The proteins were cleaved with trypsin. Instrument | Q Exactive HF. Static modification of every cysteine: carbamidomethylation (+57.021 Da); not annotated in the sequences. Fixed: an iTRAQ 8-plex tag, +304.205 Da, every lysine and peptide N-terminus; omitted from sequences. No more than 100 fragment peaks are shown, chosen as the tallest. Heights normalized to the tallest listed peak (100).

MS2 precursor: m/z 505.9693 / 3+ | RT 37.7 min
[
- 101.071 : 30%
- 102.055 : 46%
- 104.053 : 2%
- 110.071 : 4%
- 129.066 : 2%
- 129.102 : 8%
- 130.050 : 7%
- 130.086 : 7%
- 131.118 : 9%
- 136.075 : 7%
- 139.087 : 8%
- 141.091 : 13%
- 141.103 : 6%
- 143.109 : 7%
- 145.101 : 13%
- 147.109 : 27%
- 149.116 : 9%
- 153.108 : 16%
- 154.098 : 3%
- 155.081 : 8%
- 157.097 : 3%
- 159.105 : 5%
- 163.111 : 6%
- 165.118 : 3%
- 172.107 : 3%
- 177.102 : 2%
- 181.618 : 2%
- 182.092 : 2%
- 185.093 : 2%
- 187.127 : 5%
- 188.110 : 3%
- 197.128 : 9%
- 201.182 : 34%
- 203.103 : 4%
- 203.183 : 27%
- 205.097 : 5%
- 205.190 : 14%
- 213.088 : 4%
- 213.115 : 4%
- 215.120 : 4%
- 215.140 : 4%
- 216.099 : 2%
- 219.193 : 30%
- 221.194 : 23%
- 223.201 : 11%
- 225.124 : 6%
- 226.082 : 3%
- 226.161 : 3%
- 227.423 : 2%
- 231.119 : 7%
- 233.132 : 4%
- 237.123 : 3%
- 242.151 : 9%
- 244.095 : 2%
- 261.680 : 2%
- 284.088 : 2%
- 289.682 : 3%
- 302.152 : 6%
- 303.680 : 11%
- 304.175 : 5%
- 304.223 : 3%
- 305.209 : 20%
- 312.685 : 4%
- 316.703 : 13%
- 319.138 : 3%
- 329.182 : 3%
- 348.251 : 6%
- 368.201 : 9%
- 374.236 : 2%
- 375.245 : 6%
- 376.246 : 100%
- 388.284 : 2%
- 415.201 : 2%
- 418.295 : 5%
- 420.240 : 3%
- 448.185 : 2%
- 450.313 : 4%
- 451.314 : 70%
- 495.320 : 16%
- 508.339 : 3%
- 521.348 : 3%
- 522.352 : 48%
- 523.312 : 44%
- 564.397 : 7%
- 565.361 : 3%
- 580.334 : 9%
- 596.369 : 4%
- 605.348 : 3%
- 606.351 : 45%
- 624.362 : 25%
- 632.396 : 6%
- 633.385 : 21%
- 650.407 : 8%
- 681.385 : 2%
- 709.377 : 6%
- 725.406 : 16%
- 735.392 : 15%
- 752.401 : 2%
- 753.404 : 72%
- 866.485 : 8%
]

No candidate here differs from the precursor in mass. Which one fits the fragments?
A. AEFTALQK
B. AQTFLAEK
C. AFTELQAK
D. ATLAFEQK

C, which is AFTELQAK.

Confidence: 0.99
Annotated peaks: 101.071 (Imm-Q), 102.055 (Imm-E), 226.161 (y1(2+)), 261.680 (y2(2+)), 305.209 (whole tag), 348.251 (a1), 376.246 (b1), 451.314 (y1), 495.320 (a2), 522.352 (y2), 523.312 (b2), 596.369 (a3), 606.351 (b3-H2O), 624.362 (b3), 632.396 (y3-H2O), 633.385 (y3-NH3), 650.407 (y3), 725.406 (a4), 735.392 (b4-H2O), 753.404 (b4), 866.485 (b5)